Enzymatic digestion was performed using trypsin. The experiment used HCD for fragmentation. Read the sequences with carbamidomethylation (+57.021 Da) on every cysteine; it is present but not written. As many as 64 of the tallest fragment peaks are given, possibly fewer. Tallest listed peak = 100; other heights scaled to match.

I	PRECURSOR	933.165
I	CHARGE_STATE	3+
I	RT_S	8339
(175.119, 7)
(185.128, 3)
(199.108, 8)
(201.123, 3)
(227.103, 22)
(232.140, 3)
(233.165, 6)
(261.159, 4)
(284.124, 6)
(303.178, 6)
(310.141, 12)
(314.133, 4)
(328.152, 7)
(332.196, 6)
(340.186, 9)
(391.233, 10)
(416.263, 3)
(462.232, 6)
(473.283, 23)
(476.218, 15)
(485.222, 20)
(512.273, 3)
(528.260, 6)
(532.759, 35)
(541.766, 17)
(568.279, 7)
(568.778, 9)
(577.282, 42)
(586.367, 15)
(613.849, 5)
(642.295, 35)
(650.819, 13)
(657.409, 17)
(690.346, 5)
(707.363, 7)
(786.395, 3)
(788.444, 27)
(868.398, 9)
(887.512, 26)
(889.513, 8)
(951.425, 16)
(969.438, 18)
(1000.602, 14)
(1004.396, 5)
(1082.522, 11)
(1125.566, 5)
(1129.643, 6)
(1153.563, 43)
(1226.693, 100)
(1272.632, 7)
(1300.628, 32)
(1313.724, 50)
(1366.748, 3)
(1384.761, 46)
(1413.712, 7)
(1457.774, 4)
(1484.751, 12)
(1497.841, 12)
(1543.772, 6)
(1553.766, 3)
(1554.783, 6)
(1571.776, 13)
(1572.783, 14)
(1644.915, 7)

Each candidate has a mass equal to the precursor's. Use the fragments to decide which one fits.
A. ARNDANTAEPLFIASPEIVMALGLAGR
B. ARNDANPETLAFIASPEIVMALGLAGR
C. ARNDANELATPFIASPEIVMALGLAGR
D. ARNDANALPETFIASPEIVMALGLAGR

B
Per candidate, the matched b and y ions number 28 for A, 32 for B, 28 for C and 29 for D.

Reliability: 0.99
Peak annotations:
* 1226.693 = y12
* 1313.724 = y13
* 1384.761 = y14
* 1153.563 = b11
* 577.282 = b11^2+
* 532.759 = b10-H2O^2+
* 642.295 = b6
* 1300.628 = b12
* 788.444 = y8
* 887.512 = y9
* 473.283 = y5
* 227.103 = int(PE)
* 485.222 = b9^2+
* 969.438 = b9
* 657.409 = y7
* 541.766 = b10^2+
* 951.425 = b9-H2O
* 586.367 = y6
* 476.218 = b9-H2O^2+
* 1000.602 = y10
* 1572.783 = b15 13C
* 1571.776 = b15
* 650.819 = b12^2+
* 1484.751 = b14
* 1497.841 = y15
* 310.141 = int(PET-H2O)
* 1082.522 = b10
* 340.186 = int(PEI)
* 568.778 = b11-H2O^2+ 13C
* 868.398 = b8
* 199.108 = int(PE-CO)
* 328.152 = int(PET)
* 707.363 = b13^2+
* 1644.915 = y16
* 175.119 = y1
* 1272.632 = a12
* 1413.712 = b13
* 568.279 = b11-H2O^2+
* 303.178 = y3
* 1129.643 = y11
* 233.165 = int(FI-CO)
* 332.196 = int(LAF)
* 1125.566 = a11
* 613.849 = y12^2+
* 314.133 = int(SPE)
* 261.159 = int(FI)
* 232.140 = y2
* 1366.748 = y14-H2O
* 1553.766 = b15-H2O
* 512.273 = int(PETLA)
* 786.395 = b15^2+
* 185.128 = int(LA)
* 416.263 = y4